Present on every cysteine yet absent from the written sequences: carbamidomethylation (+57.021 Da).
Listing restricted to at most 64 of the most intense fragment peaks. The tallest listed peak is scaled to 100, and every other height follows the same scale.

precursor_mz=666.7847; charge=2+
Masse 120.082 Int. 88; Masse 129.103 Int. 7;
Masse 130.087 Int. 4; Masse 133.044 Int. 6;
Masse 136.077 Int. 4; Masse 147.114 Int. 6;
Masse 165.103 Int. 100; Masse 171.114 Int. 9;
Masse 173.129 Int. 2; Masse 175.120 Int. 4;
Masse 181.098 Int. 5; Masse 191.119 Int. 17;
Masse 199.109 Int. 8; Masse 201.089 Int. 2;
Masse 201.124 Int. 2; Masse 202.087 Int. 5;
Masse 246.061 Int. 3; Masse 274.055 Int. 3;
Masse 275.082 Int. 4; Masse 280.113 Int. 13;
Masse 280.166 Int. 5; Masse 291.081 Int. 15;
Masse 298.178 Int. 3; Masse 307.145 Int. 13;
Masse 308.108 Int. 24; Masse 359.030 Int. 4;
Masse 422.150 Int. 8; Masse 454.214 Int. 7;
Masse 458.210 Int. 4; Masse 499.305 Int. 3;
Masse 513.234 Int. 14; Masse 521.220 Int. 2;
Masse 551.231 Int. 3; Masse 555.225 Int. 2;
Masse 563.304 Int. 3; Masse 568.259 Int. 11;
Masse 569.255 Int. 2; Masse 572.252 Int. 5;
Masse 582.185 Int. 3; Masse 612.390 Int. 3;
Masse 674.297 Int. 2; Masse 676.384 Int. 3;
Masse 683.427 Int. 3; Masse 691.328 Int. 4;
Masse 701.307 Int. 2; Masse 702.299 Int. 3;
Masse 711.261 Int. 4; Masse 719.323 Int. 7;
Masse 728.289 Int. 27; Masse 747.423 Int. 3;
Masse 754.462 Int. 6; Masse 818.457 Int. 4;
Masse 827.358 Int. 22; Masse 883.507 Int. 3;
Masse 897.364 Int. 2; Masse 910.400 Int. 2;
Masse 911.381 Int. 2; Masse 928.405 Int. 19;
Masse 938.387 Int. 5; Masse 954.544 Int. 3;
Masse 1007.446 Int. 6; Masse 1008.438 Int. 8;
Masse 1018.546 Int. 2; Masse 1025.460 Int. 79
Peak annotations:
  147.114 y1 +K
  307.145 y2 +C
  454.214 y3 +F
  568.259 y4 +N
  728.289 y5 +C
  827.358 y6 +V
  928.405 y7 +T
  1025.460 y8 +P
  513.234 y8++
  308.108 b2 +FC
  129.103 y1-H2O
  130.087 y1-NH3
  551.231 y4-NH3
  711.261 y5-NH3
  910.400 y7-H2O
  911.381 y7-NH3
  1007.446 y8-H2O
  1008.438 y8-NH3
  280.113 a2
  171.114 internal-PT-CO
  173.129 internal-TV-CO
  181.098 internal-PT-H2O
  199.109 internal-PT
  201.124 internal-TV
  275.082 internal-CN
  280.166 internal-PTV-H2O
  298.178 internal-PTV
  422.150 internal-CNF
  458.210 internal-CPTV
  521.220 internal-VCNF
  572.252 internal-PTVCN
  582.185 internal-CNFC
  719.323 internal-PTVCNF
  120.082 immonium F
  133.044 immonium C(cam)
Assignment: FCPTVCNFCK
P(correct): 0.99
Modified residues: only the fixed ones
Elemental formula: C57H85N15O16S3
Bond coverage: 8 of 9
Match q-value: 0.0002
Precursor neutral mass: 1331.555 Da

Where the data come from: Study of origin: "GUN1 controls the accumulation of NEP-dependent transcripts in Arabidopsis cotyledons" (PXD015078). Derived from Arabidopsis thaliana. Conditions of this sample: strain: Col-0; genotype: wild type; material: seedlings (cotyledons); treatment: lincomycin; time: 6 days after sowing; extract: soluble protein fraction. Protein digestion was performed with trypsin. Measured on Q Exactive.